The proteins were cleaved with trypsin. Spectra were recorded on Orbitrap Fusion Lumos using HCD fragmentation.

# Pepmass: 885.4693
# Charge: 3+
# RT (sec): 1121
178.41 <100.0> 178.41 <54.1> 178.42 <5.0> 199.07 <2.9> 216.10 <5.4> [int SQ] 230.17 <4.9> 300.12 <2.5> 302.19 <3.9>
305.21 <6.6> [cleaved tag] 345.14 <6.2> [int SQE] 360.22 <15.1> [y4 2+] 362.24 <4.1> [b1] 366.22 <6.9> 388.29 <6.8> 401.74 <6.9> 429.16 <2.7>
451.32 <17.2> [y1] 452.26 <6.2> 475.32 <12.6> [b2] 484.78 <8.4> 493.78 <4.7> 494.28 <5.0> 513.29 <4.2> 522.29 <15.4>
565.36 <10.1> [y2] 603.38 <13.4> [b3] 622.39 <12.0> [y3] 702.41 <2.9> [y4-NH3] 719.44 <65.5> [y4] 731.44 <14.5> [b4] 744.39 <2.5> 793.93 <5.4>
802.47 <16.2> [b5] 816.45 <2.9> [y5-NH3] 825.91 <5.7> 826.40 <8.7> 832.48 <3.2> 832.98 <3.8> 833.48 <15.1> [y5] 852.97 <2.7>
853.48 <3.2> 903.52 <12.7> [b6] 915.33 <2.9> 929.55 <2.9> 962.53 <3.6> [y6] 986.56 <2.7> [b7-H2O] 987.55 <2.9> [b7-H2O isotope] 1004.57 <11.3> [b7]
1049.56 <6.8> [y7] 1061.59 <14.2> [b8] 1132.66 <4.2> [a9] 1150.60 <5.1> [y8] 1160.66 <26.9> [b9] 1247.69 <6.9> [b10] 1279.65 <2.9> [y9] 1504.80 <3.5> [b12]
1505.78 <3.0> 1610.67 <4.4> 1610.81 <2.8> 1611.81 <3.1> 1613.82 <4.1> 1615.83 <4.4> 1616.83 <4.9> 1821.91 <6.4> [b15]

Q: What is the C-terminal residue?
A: Lysine (K).

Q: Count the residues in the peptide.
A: 20 residues.

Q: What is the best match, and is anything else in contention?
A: [+304.2071]-GIQQATTGVSQETSENPGNK[+304.2071] (near certain, 99%)